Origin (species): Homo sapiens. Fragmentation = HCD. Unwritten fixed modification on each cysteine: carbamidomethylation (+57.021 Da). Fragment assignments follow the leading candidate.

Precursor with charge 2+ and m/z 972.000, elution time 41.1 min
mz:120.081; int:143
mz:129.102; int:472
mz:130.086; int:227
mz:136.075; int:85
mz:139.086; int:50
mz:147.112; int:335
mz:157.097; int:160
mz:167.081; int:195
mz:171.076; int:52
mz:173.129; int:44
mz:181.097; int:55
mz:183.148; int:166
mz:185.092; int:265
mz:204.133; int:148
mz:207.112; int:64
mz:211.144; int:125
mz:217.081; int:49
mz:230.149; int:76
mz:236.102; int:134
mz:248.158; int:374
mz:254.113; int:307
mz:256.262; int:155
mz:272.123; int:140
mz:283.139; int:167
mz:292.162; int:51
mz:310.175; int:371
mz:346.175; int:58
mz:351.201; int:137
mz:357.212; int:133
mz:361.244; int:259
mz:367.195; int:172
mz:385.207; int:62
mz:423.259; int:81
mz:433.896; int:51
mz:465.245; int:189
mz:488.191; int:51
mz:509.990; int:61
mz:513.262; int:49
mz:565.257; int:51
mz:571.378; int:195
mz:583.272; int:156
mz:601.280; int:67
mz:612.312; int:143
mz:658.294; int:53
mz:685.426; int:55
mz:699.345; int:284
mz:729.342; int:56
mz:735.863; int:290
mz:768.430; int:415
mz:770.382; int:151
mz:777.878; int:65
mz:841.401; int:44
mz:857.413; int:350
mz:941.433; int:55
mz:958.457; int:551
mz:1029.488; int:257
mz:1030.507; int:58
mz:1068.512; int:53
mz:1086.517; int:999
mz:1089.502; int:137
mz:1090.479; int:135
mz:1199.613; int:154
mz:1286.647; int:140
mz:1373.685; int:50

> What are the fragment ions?
120.08 [immonium F]; 129.10 [y1-H2O]; 130.09 [y1-NH3]; 147.11 [y1]; 157.10 [int PS-CO]; 167.08 [int PS-H2O]; 185.09 [int PS]; 204.13 [y2]; 217.08 [int TD]; 230.15 [int KT]; 254.11 [int PSS-H2O]; 272.12 [int PSS]; 351.20 [y3]; 385.21 [int PSSL]; 465.25 [y4]; 513.26 [int PSSLGA]; 612.31 [y5]; 699.35 [y6]; 735.86 [y15^2+]; 770.38 [y7]; 857.41 [y8]; 941.43 [y9-NH3]; 958.46 [y9]; 1029.49 [y10]; 1068.51 [y11-H2O]; 1086.52 [y11]; 1199.61 [y12]; 1286.65 [y13]

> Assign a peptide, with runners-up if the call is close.
KKTDPSSLGATSASFNFGK
Confidence in the match: probable

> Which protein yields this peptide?
Nuclear pore complex protein Nup50 (NUP50, Q9UKX7), residues 257 to 275.

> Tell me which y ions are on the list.
y1, y2, y3, y4, y5, y6, y7, y8, y9, y10, y11, y12, y13 and y15.